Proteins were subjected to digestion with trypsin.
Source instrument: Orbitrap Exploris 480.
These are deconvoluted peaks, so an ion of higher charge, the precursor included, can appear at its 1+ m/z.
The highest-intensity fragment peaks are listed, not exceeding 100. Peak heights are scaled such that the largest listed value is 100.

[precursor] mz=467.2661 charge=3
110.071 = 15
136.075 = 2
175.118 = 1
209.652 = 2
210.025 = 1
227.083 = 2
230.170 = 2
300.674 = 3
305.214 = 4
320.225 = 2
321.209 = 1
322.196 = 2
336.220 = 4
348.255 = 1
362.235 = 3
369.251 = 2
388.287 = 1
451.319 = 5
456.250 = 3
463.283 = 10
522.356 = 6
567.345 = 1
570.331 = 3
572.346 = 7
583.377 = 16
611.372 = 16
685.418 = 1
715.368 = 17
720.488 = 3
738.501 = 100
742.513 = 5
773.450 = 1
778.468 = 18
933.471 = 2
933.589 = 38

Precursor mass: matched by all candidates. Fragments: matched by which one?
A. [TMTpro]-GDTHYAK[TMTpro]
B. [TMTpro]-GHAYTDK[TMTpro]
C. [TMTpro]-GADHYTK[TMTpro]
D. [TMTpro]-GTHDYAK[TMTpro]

[TMTpro]-GTHDYAK[TMTpro], choice D.

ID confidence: confident
Fragment ions: b4 at 715.37 | immonium H at 110.07 | b2 at 463.28 | a3 at 572.35 | y2 at 522.36 | y1 at 451.32 | whole tag at 305.21 | b3++ at 300.67 | b1 at 362.24 | immonium Y at 136.08 | y3 at 685.42